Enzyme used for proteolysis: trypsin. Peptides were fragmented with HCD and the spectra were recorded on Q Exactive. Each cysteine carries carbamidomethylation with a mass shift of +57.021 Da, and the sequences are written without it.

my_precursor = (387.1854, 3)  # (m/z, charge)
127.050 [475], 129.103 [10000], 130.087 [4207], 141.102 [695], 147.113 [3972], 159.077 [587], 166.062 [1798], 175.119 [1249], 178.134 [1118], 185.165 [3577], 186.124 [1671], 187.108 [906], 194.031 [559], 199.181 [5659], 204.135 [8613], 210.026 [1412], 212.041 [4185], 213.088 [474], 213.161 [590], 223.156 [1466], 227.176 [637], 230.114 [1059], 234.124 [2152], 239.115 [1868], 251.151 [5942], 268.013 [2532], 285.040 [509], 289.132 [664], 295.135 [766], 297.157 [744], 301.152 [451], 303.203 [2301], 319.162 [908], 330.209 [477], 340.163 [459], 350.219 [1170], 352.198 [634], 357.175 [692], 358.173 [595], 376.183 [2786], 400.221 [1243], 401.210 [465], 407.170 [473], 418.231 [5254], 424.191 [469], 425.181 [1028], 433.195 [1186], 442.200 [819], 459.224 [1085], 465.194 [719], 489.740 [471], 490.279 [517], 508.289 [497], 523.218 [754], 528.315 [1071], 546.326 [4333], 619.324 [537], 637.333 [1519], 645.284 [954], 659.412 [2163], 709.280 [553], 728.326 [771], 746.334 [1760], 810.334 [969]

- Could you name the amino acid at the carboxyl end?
  K (lysine).

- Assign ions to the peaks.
  129.103  y1-H2O
130.087  y1-NH3
147.113  y1
185.165  a2
186.124  y2-H2O
187.108  y2-NH3
204.135  y2
213.161  b2
301.152  y3-H2O
319.162  y3
350.219  b3
352.198  int LHT
358.173  y4-H2O
376.183  y4
425.181  int HTGE
459.224  y5-CH4SO
465.194  y9-H2O²⁺
490.279  b5-H2O
508.289  b5
523.218  y5
619.324  b6-H2O
637.333  b6
645.284  y7-CH4SO
709.280  y7
746.334  y8-CH4SO
810.334  y8

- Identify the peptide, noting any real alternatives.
  VLHTGEM[Oxidation]GDGK
Match confidence: 0.99
Not ruled out: none